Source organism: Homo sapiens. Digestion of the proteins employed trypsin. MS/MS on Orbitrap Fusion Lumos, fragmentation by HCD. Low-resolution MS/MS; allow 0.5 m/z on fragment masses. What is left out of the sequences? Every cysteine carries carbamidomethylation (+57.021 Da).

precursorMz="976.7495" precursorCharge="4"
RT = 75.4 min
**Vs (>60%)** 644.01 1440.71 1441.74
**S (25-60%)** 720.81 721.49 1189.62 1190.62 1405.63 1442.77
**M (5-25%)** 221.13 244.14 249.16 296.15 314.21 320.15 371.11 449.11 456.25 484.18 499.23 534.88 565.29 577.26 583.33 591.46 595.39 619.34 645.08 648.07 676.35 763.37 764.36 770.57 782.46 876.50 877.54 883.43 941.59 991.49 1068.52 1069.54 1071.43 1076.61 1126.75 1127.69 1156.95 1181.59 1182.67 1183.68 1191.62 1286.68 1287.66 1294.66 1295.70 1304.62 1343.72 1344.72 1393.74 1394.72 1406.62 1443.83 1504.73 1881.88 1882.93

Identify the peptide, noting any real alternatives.
SRPSAPWTGQIIVTEEEPSEGIVPGPPTDLSVTEATR, 99%

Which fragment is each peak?
mz,ion
244.14,b2
499.23,b5
534.88,b10 2+
577.26,y5
591.46,b11 2+
595.39,y11 2+
644.01,y12 2+
648.07,b12 2+
676.35,y6
720.81,y14 2+
763.37,y7
770.57,y15 2+
782.46,b7
876.50,y8
877.54,y8 13C
883.43,b8
941.59,b17 2+
991.49,y9
1068.52,b10
1069.54,b10 13C
1076.61,y21 2+
1126.75,b21 2+
1181.59,b11
1189.62,y11
1190.62,y11 13C
1286.68,y12
1287.66,y12 13C
1294.66,b12
1295.70,b12 13C
1343.72,y13
1344.72,y13 13C
1393.74,b13
1394.72,b13 13C
1440.71,y14
1441.74,y14 13C
1881.88,b17
1882.93,b17 13C